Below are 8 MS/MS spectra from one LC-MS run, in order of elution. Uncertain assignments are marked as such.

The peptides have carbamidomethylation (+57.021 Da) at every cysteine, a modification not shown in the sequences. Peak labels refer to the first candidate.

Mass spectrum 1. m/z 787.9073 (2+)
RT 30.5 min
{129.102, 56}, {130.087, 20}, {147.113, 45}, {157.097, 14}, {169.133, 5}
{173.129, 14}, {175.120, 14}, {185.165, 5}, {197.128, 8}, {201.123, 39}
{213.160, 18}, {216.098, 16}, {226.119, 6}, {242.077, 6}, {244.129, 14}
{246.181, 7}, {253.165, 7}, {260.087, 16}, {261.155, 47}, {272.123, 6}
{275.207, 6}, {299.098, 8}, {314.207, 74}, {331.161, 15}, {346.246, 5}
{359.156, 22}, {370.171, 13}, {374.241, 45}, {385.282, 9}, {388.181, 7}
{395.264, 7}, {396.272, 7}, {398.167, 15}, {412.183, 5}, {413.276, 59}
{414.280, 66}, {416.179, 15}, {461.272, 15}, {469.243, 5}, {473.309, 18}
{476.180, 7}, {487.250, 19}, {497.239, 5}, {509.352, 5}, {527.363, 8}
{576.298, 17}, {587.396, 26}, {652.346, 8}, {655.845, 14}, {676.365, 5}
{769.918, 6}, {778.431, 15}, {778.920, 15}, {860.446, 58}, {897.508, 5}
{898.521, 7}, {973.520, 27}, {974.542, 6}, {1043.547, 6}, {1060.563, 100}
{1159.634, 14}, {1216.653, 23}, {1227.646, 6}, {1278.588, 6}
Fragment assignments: -
Rank 1: no reliable match

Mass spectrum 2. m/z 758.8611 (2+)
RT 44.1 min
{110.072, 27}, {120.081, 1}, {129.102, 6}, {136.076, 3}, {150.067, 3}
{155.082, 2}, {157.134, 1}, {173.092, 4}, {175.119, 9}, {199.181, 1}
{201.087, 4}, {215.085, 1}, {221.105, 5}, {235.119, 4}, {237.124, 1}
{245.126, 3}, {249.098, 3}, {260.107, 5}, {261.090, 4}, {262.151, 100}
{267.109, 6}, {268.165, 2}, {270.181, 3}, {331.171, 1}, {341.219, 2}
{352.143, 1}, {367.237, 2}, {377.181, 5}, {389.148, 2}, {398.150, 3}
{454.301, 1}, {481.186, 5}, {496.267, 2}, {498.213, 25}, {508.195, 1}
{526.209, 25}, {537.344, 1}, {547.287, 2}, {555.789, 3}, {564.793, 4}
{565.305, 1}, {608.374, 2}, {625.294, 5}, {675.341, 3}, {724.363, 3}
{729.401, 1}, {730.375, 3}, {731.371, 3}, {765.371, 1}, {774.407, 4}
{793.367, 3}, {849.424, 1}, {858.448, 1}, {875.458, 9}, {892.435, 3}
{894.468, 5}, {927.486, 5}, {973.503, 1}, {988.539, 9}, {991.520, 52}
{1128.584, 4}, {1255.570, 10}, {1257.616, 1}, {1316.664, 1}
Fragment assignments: -
Rank 1: no confident match

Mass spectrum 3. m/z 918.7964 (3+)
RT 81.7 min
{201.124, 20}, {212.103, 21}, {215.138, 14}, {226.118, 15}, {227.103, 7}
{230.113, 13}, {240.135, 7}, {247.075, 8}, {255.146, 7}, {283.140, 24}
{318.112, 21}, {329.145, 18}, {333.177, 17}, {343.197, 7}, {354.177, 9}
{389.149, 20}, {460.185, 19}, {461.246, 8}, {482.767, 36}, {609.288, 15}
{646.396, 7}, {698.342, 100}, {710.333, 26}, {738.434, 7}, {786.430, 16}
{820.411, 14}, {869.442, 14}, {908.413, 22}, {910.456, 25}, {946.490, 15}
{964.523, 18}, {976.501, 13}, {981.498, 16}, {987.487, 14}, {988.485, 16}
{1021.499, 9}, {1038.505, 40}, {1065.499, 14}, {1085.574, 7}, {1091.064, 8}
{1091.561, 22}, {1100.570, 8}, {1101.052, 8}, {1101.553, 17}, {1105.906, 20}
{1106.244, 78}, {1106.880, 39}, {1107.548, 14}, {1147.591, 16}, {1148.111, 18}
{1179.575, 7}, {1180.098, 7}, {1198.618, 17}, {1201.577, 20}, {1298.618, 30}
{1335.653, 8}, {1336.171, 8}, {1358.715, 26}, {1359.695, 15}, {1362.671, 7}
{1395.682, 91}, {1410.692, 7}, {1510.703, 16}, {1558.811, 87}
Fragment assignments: -
Rank 1: unidentified
Part of the spectrum fits: AAMDALTQTLVKDPPYGATVTFEGEK (3+, m/z 918.46): y3 = 333.177, b4 = 389.149, b5 = 460.185, y5 = 609.288, y6 = 710.333, y8 = 910.456, y10 = 1038.505, y11 = 1201.577, y12 = 1298.618, y13 = 1395.682, y14 = 1510.703

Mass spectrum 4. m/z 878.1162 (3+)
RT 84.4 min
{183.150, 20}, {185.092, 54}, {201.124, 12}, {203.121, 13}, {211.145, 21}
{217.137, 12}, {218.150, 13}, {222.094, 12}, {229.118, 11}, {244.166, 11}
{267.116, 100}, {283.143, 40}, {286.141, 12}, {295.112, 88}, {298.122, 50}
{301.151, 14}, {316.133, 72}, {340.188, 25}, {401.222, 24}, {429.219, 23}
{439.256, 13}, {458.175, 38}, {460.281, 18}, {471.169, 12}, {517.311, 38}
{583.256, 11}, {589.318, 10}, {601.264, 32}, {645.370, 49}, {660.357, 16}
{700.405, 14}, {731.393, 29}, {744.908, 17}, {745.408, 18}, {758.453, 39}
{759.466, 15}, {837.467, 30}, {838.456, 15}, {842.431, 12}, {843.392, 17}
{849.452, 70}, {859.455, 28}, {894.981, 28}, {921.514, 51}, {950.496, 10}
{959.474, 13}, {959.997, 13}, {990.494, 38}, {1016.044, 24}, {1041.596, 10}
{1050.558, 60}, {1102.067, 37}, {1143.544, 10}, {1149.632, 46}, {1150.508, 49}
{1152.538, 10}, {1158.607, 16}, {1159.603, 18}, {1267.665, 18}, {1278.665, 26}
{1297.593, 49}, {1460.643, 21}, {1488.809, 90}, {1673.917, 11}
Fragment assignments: -
Rank 1: unassigned
Part of the spectrum fits: MYYFCMQAAEELAK (2+, m/z 877.88): y2 = 218.150, b2 = 295.112, b3 = 458.175, y5 = 589.318, y6 = 660.357, y7 = 731.393, y8 = 859.455, y9 = 990.494, y11 = 1297.593

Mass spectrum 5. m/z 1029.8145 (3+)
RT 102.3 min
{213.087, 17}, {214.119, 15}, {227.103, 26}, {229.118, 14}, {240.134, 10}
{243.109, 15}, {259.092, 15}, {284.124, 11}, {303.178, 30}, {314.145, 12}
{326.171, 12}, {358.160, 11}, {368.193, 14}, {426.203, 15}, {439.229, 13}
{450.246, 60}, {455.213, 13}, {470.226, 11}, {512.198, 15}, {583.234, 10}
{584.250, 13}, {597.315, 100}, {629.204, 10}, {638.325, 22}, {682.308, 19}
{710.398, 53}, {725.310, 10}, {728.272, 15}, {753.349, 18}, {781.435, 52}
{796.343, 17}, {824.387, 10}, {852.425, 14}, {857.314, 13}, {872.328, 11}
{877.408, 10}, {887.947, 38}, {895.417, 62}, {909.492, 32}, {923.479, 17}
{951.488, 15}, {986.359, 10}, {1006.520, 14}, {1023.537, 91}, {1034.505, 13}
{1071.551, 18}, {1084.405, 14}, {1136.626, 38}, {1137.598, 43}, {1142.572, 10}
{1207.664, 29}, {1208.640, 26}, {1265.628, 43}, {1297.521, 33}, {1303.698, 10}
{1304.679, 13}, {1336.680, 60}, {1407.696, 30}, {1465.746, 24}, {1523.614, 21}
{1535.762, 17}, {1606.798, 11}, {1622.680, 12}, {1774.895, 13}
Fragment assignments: -
Rank 1: unknown
Part of the spectrum fits: TLAPAAQAAGAWVVDASSAFR (2+, m/z 1030.53): y6 = 638.325, y7 = 753.349, y8 = 852.425, y9 = 951.488, b13 = 1208.640, y12 = 1265.628, y14 = 1407.696, y15 = 1535.762, y16 = 1606.798, y18 = 1774.895

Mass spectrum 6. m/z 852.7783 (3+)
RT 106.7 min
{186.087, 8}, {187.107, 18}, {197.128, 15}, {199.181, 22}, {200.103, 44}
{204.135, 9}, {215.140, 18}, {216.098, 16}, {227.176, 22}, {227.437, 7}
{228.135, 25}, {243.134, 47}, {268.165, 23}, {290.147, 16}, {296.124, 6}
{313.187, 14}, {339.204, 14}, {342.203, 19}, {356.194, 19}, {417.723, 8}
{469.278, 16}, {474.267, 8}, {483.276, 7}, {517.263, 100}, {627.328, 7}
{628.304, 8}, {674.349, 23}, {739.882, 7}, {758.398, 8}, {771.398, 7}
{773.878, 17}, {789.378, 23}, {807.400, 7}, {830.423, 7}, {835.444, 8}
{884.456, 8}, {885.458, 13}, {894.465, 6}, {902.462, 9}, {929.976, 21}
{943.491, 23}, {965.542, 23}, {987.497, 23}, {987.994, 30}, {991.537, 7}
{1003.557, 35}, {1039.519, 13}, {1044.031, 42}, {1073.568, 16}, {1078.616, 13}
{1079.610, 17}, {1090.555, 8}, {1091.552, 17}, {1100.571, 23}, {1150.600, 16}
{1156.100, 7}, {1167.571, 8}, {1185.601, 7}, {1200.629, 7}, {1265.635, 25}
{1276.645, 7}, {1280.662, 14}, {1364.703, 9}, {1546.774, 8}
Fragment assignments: -
Rank 1: not identified
Part of the spectrum fits: GVAQILDAQIHELQHIDAAIEDR (3+, m/z 852.45): b3 = 228.135, y2 = 290.147, b4 = 356.194, b5 = 469.278, y6 = 674.349, y7 = 789.378, y8 = 902.462, y9 = 1039.519, y10 = 1167.571, y11 = 1280.662

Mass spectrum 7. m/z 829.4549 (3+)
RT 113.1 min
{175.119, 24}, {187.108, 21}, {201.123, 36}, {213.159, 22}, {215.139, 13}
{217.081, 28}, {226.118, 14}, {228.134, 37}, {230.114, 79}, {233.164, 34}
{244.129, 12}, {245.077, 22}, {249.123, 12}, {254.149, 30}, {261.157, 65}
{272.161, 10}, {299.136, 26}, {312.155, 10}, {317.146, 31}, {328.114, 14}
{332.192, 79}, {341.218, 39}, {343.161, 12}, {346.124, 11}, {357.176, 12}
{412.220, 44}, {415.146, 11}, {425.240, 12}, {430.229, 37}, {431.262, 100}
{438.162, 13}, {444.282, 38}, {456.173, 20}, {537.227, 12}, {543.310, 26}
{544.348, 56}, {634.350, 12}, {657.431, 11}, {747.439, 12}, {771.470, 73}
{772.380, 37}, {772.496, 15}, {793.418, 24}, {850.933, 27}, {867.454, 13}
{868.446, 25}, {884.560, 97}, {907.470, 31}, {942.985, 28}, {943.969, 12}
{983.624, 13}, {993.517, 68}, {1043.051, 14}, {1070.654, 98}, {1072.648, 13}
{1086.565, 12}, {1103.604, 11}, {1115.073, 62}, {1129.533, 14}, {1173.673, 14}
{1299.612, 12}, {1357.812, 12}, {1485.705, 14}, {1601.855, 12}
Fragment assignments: -
Rank 1: none found

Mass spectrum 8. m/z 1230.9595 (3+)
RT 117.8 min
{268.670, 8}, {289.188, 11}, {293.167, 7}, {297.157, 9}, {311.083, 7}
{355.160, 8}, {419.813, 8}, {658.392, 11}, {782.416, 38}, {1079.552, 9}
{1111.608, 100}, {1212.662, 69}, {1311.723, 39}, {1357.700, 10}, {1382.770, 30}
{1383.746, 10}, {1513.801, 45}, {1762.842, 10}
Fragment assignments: -
Rank 1: no peptide assigned

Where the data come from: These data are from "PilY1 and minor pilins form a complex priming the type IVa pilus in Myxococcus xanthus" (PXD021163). organism=Myxococcus xanthus DK 1622. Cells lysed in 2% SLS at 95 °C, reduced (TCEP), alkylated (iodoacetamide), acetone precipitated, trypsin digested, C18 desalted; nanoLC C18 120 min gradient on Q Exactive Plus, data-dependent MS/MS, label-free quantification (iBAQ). Sample conditions: strain: DK1622 derivative. Protease for the digest: trypsin.